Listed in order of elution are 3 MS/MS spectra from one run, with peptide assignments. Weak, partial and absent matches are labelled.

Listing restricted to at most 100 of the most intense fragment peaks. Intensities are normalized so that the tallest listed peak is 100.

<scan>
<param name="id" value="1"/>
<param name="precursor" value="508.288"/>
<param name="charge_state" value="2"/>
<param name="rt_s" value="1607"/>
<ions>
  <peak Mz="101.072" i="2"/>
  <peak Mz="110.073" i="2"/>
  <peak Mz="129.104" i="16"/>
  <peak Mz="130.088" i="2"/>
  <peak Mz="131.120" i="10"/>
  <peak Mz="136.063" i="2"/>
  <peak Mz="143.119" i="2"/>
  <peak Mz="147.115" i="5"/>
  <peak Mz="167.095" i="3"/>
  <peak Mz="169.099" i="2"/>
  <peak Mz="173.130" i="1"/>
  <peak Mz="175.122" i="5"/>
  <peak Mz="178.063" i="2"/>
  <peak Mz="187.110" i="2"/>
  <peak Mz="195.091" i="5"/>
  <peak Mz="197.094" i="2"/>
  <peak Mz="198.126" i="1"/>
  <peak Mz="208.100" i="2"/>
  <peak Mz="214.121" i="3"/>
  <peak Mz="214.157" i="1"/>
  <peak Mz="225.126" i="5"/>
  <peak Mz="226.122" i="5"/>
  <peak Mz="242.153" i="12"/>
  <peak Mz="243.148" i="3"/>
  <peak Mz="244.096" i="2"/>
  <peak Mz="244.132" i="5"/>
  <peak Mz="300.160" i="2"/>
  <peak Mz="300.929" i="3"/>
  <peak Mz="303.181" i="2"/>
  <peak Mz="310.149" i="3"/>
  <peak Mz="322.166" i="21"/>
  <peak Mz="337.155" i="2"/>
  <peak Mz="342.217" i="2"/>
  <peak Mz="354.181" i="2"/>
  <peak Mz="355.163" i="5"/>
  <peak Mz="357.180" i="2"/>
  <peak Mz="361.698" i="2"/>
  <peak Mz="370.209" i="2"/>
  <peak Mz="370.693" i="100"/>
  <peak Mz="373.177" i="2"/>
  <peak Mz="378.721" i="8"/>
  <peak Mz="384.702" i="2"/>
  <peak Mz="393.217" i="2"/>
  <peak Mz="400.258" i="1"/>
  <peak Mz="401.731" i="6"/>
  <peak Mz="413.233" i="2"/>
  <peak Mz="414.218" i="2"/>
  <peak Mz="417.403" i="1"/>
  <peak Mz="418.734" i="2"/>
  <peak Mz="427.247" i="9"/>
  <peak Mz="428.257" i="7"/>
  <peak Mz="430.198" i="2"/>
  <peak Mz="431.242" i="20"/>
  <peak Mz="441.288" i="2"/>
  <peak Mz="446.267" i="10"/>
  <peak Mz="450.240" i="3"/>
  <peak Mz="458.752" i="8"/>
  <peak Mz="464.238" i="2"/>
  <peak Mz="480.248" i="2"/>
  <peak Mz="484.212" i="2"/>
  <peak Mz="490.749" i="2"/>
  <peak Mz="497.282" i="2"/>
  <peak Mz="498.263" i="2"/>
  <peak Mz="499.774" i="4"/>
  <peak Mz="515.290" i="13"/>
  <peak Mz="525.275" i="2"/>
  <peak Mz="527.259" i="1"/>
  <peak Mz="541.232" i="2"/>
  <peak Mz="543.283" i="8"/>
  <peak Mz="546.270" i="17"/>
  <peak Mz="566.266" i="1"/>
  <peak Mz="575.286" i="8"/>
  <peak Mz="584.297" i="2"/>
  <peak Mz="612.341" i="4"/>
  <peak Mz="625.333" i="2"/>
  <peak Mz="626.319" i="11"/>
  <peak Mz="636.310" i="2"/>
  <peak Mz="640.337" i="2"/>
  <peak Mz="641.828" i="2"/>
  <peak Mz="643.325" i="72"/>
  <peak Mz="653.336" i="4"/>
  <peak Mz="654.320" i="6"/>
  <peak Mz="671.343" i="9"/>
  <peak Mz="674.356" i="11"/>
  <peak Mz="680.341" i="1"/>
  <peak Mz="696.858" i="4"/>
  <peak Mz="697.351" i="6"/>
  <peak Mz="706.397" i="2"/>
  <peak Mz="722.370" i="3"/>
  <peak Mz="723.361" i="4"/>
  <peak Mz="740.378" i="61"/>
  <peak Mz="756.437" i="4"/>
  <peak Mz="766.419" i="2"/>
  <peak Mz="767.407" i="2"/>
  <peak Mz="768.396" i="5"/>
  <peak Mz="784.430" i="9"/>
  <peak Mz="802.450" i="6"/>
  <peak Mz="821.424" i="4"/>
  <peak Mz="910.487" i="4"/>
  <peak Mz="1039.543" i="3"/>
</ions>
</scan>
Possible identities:
* VNKVENNAK (70%)
Observed mass: 1014.561 Da
Peak assignments: y1+ = 147.115, y5+ = 575.286, y6+ = 674.356, y7+ = 802.450, y7++ = 401.731, y8++ = 458.752, b2+ = 214.121, b3+ = 342.217, b4+ = 441.288, y1-H2O+ = 129.104, y1-NH3+ = 130.088, y7-NH3++ = 393.217, y8-NH3++ = 450.240, b2-NH3+ = 197.094, prec-NH3++ = 499.774

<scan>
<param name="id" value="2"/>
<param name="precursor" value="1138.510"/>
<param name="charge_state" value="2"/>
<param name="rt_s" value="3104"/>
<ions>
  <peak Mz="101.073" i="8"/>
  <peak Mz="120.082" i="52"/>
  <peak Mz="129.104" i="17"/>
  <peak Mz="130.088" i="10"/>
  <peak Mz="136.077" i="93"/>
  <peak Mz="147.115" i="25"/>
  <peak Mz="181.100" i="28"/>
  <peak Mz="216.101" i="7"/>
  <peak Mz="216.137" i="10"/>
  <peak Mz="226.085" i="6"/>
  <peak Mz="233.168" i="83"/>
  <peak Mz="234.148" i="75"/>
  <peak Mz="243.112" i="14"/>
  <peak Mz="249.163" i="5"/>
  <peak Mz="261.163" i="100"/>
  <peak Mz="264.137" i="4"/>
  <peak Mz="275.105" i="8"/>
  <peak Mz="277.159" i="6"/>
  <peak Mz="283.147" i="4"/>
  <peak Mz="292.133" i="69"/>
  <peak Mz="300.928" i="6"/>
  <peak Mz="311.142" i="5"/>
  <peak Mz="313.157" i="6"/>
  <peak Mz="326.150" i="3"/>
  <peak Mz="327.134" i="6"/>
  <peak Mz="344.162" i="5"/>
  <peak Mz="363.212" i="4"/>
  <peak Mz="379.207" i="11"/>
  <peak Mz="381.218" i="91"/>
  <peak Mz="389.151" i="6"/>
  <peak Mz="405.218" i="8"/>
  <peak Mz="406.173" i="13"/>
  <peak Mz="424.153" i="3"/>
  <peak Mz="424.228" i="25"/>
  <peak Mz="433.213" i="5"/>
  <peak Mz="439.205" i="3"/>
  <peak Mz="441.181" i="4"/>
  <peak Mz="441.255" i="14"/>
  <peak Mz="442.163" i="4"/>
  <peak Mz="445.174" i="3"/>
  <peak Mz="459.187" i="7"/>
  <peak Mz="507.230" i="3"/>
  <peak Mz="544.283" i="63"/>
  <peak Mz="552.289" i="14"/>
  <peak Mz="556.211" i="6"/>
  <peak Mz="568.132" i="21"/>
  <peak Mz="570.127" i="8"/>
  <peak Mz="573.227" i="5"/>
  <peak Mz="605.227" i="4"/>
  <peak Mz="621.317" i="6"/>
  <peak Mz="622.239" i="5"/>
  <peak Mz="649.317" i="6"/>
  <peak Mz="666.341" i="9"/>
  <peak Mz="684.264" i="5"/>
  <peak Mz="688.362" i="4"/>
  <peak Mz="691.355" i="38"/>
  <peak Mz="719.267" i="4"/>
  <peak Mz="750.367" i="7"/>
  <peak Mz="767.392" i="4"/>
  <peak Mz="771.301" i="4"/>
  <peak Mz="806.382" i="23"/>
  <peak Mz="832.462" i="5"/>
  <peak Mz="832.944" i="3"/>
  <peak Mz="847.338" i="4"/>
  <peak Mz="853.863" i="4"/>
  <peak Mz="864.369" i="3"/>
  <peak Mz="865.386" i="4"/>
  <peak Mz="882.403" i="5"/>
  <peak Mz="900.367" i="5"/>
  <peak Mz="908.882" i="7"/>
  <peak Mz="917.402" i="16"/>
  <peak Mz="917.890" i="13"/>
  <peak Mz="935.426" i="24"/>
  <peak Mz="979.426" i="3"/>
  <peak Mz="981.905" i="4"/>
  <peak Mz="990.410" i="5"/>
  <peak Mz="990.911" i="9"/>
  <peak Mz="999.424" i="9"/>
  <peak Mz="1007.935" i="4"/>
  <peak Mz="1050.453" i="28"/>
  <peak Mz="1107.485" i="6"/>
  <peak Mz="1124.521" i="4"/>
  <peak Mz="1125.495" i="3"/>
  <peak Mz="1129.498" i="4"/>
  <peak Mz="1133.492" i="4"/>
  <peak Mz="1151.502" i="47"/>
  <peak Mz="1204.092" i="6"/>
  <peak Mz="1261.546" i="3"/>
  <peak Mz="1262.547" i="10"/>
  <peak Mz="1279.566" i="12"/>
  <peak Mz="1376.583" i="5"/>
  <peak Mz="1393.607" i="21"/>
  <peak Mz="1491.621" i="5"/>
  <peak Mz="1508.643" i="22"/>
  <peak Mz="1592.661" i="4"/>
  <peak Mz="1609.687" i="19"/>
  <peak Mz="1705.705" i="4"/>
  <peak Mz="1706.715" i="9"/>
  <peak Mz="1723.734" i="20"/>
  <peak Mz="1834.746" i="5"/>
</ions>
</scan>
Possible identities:
* FLYQNTDNQTDEDFYFSK selected as M+1 (99%)
Formula: C103H139N23O36 | Observed mass: 2275.005 Da (M+1 peak)
Peak assignments: y1+ = 147.115, y2+ = 234.148, y3+ = 381.218, y4+ = 544.283, y5+ = 691.355, y6+ = 806.382, y7+ = 935.426, y8+ = 1050.453, y9+ = 1151.502, y10+ = 1279.566, y11+ = 1393.607, y12+ = 1508.643, y13+ = 1609.687, y14+ = 1723.734, y16++ = 1007.935, b2+ = 261.163, b3+ = 424.228, b4+ = 552.289, b7+ = 882.403, b9+ = 1124.521, y1-H2O+ = 129.104, y1-NH3+ = 130.088, y2-H2O+ = 216.137, y3-H2O+ = 363.212, y9-H2O+ = 1133.492, y10-H2O+ = 1261.546, y10-NH3+ = 1262.547, y11-NH3+ = 1376.583, y12-NH3+ = 1491.621, y13-NH3+ = 1592.661, y14-H2O+ = 1705.705, y14-NH3+ = 1706.715, y14-NH3++ = 853.863, y15-NH3++ = 917.890, y16-NH3++ = 999.424, b7-NH3+ = 865.386, b8-NH3+ = 979.426, b9-NH3+ = 1107.485, a2+ = 233.168, prec-NH3++ = 1129.498, int NT = 216.101, int QN = 243.112, int LY-CO = 249.163, int YQ-CO = 264.137, int LY = 277.159, int FY-CO = 283.147, int YQ = 292.133, int FY = 311.142, int QNT-H2O = 326.150, int QNT = 344.162, int LYQ = 405.218, int NTDN = 445.174, int QNTD = 459.187, int YQNT = 507.230, imm(Q) = 101.073, imm(F) = 120.082, imm(Y) = 136.077

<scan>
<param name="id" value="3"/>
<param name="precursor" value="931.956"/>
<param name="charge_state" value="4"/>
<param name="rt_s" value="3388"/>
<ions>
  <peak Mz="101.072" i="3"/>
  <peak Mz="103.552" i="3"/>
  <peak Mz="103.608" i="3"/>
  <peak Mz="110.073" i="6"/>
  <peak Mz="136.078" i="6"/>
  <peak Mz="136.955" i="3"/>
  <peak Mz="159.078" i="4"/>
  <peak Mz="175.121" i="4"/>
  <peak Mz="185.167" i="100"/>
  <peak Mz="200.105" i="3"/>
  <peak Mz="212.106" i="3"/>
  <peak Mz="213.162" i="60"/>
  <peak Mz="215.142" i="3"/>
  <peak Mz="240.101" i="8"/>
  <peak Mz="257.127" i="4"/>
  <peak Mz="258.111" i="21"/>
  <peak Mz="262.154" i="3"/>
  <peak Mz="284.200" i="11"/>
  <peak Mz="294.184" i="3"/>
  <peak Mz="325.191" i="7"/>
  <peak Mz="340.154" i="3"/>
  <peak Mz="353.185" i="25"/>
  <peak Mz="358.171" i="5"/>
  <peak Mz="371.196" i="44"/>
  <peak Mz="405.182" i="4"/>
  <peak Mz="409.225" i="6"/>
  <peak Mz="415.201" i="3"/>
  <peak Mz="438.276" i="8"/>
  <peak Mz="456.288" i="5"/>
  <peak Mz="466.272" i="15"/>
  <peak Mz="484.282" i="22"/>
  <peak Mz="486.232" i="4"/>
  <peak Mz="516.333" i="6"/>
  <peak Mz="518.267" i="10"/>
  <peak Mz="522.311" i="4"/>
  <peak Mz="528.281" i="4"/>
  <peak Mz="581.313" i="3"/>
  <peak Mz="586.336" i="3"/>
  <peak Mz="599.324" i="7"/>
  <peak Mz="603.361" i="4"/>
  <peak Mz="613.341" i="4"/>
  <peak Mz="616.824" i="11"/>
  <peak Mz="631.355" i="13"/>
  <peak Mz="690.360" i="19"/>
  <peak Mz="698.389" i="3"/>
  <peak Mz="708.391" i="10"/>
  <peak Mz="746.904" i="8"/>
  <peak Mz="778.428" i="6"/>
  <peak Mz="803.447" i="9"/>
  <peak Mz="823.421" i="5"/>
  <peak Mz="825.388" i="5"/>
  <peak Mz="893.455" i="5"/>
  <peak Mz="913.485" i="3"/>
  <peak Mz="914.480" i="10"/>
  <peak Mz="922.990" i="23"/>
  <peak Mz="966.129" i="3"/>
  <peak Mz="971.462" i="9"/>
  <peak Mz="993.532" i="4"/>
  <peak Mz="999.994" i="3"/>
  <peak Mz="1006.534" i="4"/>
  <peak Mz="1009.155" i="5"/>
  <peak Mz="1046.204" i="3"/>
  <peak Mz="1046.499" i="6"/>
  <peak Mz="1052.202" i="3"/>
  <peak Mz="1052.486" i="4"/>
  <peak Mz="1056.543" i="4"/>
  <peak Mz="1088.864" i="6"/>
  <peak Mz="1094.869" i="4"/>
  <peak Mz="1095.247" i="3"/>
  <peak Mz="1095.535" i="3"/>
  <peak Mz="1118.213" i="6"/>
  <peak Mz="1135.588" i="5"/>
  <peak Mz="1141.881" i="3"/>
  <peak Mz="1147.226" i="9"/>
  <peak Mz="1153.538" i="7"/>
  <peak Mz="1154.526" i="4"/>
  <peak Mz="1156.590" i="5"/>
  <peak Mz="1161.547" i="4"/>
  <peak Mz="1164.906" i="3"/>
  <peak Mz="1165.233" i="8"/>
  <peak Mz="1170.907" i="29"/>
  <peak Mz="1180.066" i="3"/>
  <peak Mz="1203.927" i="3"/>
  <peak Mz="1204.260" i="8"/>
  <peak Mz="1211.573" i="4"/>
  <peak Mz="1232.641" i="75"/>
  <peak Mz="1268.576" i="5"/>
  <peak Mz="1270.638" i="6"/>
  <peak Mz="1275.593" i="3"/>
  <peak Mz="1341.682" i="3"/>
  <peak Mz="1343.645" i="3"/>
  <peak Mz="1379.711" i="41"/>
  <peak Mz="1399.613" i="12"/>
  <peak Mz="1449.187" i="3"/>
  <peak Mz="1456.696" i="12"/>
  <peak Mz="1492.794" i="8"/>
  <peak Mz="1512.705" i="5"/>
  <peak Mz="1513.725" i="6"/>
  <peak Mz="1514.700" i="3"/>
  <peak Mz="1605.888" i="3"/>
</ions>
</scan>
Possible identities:
* IVASAQQLPEHQVTN[+0.9840]QELSHIMDTNDDWIFSR selected as M+1 (40%)
* IVASAQQLPEHQ[+0.9840]VTNQELSHIMDTNDDWIFSR selected as M+1 (20%)
* IVASAQQLPEHQVTNQELSHIMDTNDDWIFSR selected as M+2 (15%)
* IVASAQQLPEHQVTNQ[+0.9840]ELSHIMDTNDDWIFSR selected as M+1 (10%)
The extra dalton could be deamidation or an isotope peak.
Observed mass: 3723.795 Da (M+1 peak)
Peak assignments, assuming the first: y1+ = 175.121, y2+ = 262.154, y3+ = 409.225, y4+ = 522.311, y5+ = 708.391, y6+ = 823.421, y8+ = 1052.486, y9+ = 1153.538, y10+ = 1268.576, y11+ = 1399.613, y12+ = 1512.705, y13++ = 825.388, y20++ = 1211.573, y21++ = 1275.593, y25++ = 1513.725, y27+++ = 1094.869, y31+++ = 1204.260, b2+ = 213.162, b3+ = 284.200, b7+ = 698.389, a2+ = 185.167, int QEL-H2O = 353.185, int QEL = 371.196, int DWI = 415.201, imm(Q) = 101.072, imm(H) = 110.073

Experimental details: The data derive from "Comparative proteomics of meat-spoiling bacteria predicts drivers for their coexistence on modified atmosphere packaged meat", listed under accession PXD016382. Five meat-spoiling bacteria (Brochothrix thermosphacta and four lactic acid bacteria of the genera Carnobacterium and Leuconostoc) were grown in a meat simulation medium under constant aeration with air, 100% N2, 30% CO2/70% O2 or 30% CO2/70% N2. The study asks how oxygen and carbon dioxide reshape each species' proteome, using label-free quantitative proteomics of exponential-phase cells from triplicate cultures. Conditions of this sample: material: bacterial cells; medium: meat simulation medium; time: exponential growth phase. Protease used: trypsin. Mass spectrometer: Q Exactive HF-X. Fragmentation method: HCD.